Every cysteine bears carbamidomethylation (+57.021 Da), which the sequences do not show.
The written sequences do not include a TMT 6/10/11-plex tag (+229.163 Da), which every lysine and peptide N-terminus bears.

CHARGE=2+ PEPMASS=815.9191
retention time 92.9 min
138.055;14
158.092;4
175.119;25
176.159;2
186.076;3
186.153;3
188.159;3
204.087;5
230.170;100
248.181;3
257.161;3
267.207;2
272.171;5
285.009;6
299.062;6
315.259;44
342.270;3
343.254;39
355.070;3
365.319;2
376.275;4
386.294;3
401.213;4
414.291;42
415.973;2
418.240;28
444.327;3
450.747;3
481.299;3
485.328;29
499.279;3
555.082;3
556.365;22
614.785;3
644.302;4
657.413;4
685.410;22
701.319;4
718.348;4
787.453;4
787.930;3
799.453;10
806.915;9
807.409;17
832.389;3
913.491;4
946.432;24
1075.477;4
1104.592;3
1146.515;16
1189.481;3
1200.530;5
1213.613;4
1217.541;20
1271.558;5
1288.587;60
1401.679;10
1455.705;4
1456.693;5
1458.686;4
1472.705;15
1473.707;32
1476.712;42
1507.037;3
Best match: IAAAENNGNESGVR (99%)
Precursor mass error: -2.3 ppm; Source protein: Interferon-induced helicase C domain-containing protein 1 (IFIH1, Q9BYX4); Protein positions: 152-165; Neutral mass: 1629.824 Da; Stretches of unproven order: G8-E10, S11-V13
Marked peaks: 158.092 [y(1)-17]; 175.119 [y(1)]; 230.170 [whole tag]; 257.161 [y(2)-17]; 315.259 [a(1)]; 343.254 [b(1)]; 386.294 [a(2)]; 401.213 [y(4)-17]; 414.291 [b(2)]; 418.240 [y(4)]; 485.328 [b(3)]; 556.365 [b(4)]; 644.302 [y(6)-17]; 657.413 [a(5)]; 685.410 [b(5)]; 701.319 [y(7)-17]; 718.348 [y(7)]; 799.453 [b(6)]; 806.915 [precursor-18^2]; 807.409 [precursor-17^2]; 832.389 [y(8)]; 913.491 [b(7)]; 946.432 [y(9)]; 1075.477 [y(10)]; 1146.515 [y(11)]; 1200.530 [y(12)-17]; 1213.613 [b(10)]; 1217.541 [y(12)]; 1271.558 [y(13)-17]; 1288.587 [y(13)]

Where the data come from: The biological material was derived from Homo sapiens. Recorded for this sample: material: lung tissue; clinical group: never-smoker lung adenocarcinoma without EGFR or ALK alteration; extract: tryptic peptides, high-pH reversed-phase fraction, global proteome; fraction: 1. Digested with trypsin. Acquisition details: instrument Q Exactive, fragmentation HCD.